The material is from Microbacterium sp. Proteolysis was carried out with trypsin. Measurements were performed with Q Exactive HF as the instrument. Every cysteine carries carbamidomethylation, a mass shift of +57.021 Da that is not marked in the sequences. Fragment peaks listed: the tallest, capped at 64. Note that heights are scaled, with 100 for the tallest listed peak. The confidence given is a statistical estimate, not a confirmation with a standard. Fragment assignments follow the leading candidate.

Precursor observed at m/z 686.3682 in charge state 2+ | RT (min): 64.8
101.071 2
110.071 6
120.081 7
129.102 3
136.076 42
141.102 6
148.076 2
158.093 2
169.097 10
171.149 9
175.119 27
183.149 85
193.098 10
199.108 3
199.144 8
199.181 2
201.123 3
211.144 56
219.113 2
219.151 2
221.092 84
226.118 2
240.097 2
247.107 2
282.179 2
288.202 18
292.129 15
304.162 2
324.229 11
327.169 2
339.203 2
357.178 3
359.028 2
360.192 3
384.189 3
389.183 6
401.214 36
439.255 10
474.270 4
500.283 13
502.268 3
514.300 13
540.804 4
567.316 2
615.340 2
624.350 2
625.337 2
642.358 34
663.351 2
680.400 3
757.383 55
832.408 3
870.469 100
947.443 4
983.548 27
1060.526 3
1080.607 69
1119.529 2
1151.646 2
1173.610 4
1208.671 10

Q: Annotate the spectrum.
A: {"101.071": "imm. Q", "136.076": "imm. Y", "141.102": "AP-CO internal", "158.093": "y1-NH3", "169.097": "AP internal", "175.119": "y1", "183.149": "PI-CO internal", "193.098": "a2", "211.144": "PI internal", "221.092": "b2", "226.118": "GAP internal", "282.179": "API internal", "292.129": "b3", "304.162": "y2", "324.229": "PIL internal", "339.203": "QLP internal", "357.178": "LDQ internal", "384.189": "y3-NH3", "389.183": "b4", "401.214": "y3", "439.255": "PILD internal", "474.270": "a5", "502.268": "b5", "514.300": "y4", "540.804": "y9^2", "567.316": "y10-H2O^2", "624.350": "y5-H2O", "625.337": "y5-NH3", "642.358": "y5", "680.400": "PILDQL internal", "757.383": "y6", "870.469": "y7", "983.548": "y8", "1080.607": "y9", "1151.646": "y10", "1208.671": "y11"}

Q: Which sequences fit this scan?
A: YGAPILDQLPER (prob. 0.99)

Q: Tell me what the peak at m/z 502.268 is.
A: Ion b5 is the peak at m/z 502.268: the first 5 residues (YGAPI), charge 1+.